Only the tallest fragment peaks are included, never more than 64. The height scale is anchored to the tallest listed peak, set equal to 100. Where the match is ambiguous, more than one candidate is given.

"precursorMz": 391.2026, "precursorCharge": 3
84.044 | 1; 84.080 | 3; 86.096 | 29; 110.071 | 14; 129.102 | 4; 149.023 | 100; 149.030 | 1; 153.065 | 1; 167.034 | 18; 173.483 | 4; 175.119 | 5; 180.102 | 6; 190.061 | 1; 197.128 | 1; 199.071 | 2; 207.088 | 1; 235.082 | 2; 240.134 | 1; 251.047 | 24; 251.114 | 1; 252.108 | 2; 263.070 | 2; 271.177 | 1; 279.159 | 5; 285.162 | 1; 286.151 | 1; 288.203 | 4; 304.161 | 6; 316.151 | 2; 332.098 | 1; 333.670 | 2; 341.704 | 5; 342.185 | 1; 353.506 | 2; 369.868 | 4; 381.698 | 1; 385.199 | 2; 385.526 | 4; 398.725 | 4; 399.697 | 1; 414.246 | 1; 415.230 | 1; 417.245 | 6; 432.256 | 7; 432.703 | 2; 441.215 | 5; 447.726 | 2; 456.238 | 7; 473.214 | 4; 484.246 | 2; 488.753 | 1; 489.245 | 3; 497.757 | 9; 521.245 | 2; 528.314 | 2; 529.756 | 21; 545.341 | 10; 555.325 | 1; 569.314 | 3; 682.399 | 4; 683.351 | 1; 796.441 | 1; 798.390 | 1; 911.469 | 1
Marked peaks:
288.20: y2 +RI
417.25: y3 +E
545.34: y4 +K
682.40: y5 +H
341.70: y5++
796.44: y6 +N
398.73: y6++
911.47: y7 +D
456.24: y7++
529.76: y8++ +M[+15.9949]
353.51: y8+++
271.18: y2-NH3
528.31: y4-NH3
447.73: y7-NH3++
497.76: y8-CH4SO++
521.25: y8-NH3++
197.13: b2-CH4SO
369.87: prec-CH4SO+++
385.20: prec-H2O+++
385.53: prec-NH3+++
414.25: internal KER
84.04: imm. E-H2O
84.08: imm. K-NH3
86.10: imm. L/I
110.07: imm. H
Candidate peptides:
#1 IM[+15.9949]DNHKERI: 99%
PTMs: oxidation on M2; Chemical formula: C48H82N16O16S; Theoretical neutral mass: 1170.5815 Da; Error: +3.8 ppm; Intensity explained: 38%; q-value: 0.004; From protein: DNA topoisomerase 1 (TOP1, P11387); Protein positions: 342-350; Organism: Homo sapiens

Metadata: Sample organism: Homo sapiens. The sample: run type: fraction series; strain: SK-N-MC expressing HLA-A*02:01; material: cells; health: Ewing sarcoma; treatment: interferon gamma; dose: 100 IU/mL; time: 24 h; extract: HLA class I peptides (bb7.2 immunoprecipitation); fraction: 1. No protease step here; the peptides were measured undigested. Note that the data were acquired on Orbitrap Fusion with HCD fragmentation.